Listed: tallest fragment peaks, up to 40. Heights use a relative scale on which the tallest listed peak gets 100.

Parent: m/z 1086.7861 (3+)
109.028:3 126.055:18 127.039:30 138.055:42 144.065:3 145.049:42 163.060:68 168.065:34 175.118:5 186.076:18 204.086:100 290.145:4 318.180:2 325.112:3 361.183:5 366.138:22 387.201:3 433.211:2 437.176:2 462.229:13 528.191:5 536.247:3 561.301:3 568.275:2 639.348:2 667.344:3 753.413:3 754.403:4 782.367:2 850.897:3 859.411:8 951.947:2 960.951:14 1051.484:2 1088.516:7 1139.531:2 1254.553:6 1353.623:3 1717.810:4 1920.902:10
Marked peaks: ox HexNAc fragment 138.055, ox HexNAc fragment 144.065, ox HexNAc-2H2O 168.065, y1+ 175.118, ox HexNAc-H2O 186.076, ox HexNAc 204.086, y2+ 290.145, b3+ 318.180, y3+ 361.183, ox HexHexNAc 366.138, b4-H2O+ 387.201, y4+ 462.229, ox Hex2HexNAc 528.191, y5+ 561.301, b5+ 568.275, a6+ 639.348, b6+ 667.344, b7+ 782.367, Y0++ 859.411, Y1++ 960.951, y9+ 1051.484, Y0+ 1717.810, Y1+ 1920.902
Candidate peptides:
1. FGLSYVDFNN(HexNAc2Hex7)VTADR [probable, 90%]
Modified residues: an N-glycan of composition HexNAc2Hex7 on N10
Chemical formula: C135H208N22O70
Calculated mass: 3257.3393 Da
Intensity explained: 60%
Backbone bonds with an ion: 9 of 14
Observed mass: 3257.336 Da
Order not fixed by the main ion series: F1-L3, S4-Y5, F8-N10

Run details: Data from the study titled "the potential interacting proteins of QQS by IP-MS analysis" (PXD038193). Sample from Arabidopsis thaliana. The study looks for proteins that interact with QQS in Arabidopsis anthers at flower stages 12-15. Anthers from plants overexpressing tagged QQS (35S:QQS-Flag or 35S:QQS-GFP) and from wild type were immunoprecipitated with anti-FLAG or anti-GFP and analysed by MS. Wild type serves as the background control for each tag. Experimental condition: material: anthers; time: flower stage 12-15; genotype: wild type; extract: anti-FLAG immunoprecipitation. Peptides were generated by digestion with trypsin. The instrument was LTQ, and the fragmentation method was HCD.